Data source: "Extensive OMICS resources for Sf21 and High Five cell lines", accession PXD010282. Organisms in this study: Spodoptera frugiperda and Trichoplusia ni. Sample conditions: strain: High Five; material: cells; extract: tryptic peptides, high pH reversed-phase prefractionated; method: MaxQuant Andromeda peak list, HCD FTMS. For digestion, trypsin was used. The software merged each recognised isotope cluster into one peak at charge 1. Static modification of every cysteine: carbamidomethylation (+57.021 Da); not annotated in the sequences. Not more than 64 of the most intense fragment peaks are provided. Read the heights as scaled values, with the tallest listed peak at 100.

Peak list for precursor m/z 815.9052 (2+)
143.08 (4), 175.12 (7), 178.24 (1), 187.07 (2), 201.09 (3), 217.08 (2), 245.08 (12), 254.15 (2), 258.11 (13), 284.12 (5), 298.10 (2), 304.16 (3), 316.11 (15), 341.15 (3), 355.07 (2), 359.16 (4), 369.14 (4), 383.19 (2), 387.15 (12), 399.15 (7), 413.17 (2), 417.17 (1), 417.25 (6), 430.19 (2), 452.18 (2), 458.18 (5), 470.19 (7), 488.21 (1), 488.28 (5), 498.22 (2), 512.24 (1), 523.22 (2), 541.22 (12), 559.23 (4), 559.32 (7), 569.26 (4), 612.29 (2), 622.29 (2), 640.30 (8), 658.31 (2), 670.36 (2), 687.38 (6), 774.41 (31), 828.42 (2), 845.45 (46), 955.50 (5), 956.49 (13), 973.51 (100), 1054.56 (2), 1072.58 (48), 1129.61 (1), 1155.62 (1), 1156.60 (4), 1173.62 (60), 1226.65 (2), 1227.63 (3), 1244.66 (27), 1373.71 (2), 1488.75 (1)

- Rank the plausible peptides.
  AADEATVQASQAALER
Match confidence: 0.99

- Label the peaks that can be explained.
  b2 (143.08); y1 (175.12); int(AD) (187.07); int(EA) (201.09); int(DE-CO) (217.08); int(DE) (245.08); b3 (258.11); int(ADE-H2O) (298.10); y2 (304.16); int(ADE) (316.11); a4 (359.16); b4-H2O (369.14); b4 (387.15); y3 (417.25); a5 (430.19); b5 (458.18); y4 (488.28); b6-H2O (541.22); b6 (559.23); y5 (559.32); b7-H2O (640.30); b7 (658.31); y6-NH3 (670.36); y6 (687.38); y7 (774.41); y8-NH3 (828.42); y8 (845.45); y9-H2O (955.50); y9-NH3 (956.49); y9 (973.51); y10-H2O (1054.56); y10 (1072.58); y11-H2O (1155.62); y11-NH3 (1156.60); y11 (1173.62); y12-H2O (1226.65); y12-NH3 (1227.63); y12 (1244.66); y13 (1373.71)